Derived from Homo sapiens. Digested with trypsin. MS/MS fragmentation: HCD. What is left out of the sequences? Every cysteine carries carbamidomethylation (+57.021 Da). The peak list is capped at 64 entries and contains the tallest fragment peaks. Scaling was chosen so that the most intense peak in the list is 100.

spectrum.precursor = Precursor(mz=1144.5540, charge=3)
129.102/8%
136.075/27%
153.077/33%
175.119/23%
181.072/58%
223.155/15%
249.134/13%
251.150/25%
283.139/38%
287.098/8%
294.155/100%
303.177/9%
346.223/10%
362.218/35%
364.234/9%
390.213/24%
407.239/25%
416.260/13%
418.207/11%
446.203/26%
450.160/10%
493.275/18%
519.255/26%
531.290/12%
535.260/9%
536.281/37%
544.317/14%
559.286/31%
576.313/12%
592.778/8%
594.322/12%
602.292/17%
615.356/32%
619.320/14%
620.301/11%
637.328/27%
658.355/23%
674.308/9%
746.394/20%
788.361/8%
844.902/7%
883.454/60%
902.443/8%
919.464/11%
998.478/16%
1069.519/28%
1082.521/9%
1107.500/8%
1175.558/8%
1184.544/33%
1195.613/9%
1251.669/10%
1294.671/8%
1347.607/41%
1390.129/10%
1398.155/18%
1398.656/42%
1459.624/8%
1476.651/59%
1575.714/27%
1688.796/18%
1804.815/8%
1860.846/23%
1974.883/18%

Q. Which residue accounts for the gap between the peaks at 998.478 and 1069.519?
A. Spacing 71.041 -> alanine (A), residue mass 71.037.

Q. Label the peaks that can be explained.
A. 175.119: y1 +R; 303.177: y2 +Q; 416.260: y3 +L; 544.317: y4 +Q; 615.356: y5 +A; 746.394: y6 +M; 883.454: y7 +H; 998.478: y8 +D; 1069.519: y9 +A; 535.260: y9++; 1184.544: y10 +D; 592.778: y10++; 1347.607: y11 +Y; 674.308: y11++; 1476.651: y12 +E; 1575.714: y13 +V; 788.361: y13++; 1688.796: y14 +L; 844.902: y14++; 1860.846: y16 +GD; 1974.883: y17 +N; 1175.558: y20++ +LVY; 1398.155: y24++; 181.072: b1 +(carb)-H; 294.155: b2 +L; 407.239: b3 +L; 536.281: b4 +E; 637.328: b5 +T; 919.464: b8 +PGQ; 1082.521: b9 +Y; 1195.613: b10 +L; 1294.671: b11 +V; 1459.624: y12-NH3; 619.320: b5-H2O; 902.443: b8-NH3; 153.077: a1; 283.139: int(PGQ); 287.098: int(NGD); 446.203: int(PGQY); 450.160: int(YNGD); 559.286: int(PGQYL); 658.355: int(PGQYLV); 136.075: imm Y; 1398.656: y24++ M+1

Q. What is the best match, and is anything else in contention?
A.
#1 (carb)-HLLETPGQYLVYNGDLVEYDADHMAQLQR (confidence 99%)

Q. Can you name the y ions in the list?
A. y1, y2, y3, y4, y5, y6, y7, y8, y9, y10, y11, y12, y13, y14, y16, y17, y20 and y24.